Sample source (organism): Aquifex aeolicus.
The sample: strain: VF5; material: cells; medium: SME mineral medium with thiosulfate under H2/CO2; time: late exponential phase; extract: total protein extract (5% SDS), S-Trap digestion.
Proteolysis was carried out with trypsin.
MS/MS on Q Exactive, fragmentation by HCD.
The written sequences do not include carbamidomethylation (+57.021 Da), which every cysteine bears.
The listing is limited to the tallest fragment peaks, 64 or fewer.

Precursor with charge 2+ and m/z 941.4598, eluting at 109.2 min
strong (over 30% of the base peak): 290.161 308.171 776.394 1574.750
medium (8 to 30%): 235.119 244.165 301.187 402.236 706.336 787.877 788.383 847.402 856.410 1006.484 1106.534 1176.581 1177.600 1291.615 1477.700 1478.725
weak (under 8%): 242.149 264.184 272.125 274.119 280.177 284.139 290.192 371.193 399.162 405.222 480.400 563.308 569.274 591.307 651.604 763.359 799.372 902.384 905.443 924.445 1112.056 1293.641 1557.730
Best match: GLHPWDGITEPNYTGPK
Match confidence: very strong
Other contenders: none found
Mods: none
Monoisotopic mass: 1880.9057 Da
Precursor mass error: -0.4 ppm
Share of listed intensity explained: 86%
Cleavages seen: 12 of 16
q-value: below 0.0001
Species: Aquifex aeolicus
Fragment ions: 235.119 (internal HP); 244.165 (y2); 280.177 (a3); 284.139 (internal PW); 290.161 (b3-H2O); 301.187 (y3); 308.171 (b3); 402.236 (y4); 405.222 (b4); 563.308 (a5); 569.274 (internal PWDGI); 591.307 (b5); 706.336 (b6); 763.359 (b7); 776.394 (y7); 787.877 (y14^2); 788.383 (y14^2 iso1); 847.402 (y15-H2O^2); 856.410 (y15^2); 905.443 (y8); 1006.484 (y9); 1106.534 (b10); 1176.581 (y11); 1291.615 (y12); 1477.700 (y13); 1557.730 (y14-NH3); 1574.750 (y14)